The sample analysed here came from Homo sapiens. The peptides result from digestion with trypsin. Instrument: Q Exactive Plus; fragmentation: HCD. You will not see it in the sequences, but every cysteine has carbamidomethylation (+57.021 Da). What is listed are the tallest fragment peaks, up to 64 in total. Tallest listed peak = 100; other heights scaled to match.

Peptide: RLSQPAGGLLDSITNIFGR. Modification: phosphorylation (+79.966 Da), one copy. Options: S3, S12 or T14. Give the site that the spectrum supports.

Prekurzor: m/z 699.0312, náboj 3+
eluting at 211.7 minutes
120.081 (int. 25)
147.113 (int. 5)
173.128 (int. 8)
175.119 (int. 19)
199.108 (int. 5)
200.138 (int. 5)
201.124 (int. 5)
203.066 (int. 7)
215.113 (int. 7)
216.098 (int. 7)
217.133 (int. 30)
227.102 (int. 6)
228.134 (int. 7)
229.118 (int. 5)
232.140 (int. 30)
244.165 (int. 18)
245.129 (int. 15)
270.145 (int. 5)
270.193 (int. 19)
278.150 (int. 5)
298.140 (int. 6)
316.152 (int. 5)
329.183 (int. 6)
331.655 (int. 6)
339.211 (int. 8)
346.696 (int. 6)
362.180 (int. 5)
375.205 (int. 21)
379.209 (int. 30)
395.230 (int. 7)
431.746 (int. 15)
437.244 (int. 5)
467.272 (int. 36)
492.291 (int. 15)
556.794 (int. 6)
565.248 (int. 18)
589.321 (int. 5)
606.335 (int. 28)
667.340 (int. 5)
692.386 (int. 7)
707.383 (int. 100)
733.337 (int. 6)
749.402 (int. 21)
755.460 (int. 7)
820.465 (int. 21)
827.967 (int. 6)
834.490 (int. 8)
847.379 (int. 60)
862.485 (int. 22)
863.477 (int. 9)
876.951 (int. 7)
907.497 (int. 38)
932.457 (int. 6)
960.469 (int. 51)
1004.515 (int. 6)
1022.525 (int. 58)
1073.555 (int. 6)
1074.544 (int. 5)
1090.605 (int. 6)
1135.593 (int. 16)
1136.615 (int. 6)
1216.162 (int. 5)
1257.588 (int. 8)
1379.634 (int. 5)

ion(s): b8 at 847.379, b9 at 960.469 and y9 at 1022.525 | fits: S3 | does not fit: S12. y6 at 707.383, b8 at 847.379 and y9 at 1022.525 can be matched with the modification on S3, but not with it on T14. The modification is located at S3, i.e. RLS(+79.97)QPAGGLLDSITNIFGR.

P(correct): 0.99
Matched peaks:
y1: 175.12
y2: 232.14
y3: 379.21
y4: 492.29
y5: 606.34
y6: 707.38
y7: 820.47
y8: 907.50
y9: 1022.53
b2: 270.19
b4: 565.25
b5(2+): 331.66
b6: 733.34
b8: 847.38
b9: 960.47
b10: 1073.56
y2-NH3: 215.11
y3-NH3: 362.18
y9-H2O: 1004.52
b3-H3PO4: 339.21
b4-H3PO4: 467.27
b7-H3PO4: 692.39
b7-H3PO4(2+): 346.70
b8-H3PO4: 749.40
b8-H3PO4(2+): 375.21
b9-H3PO4: 862.49
b9-H3PO4(2+): 431.75
b11-H3PO4: 1090.61
b12-H2O: 1257.59
internal SI-CO: 173.13
internal NI-CO: 200.14
internal SI: 201.12
internal DS: 203.07
internal TN: 216.10
internal NI: 228.13
internal LD: 229.12
internal LDS-H2O: 298.14
internal LDS: 316.15
internal ITN: 329.18
Imm-F: 120.08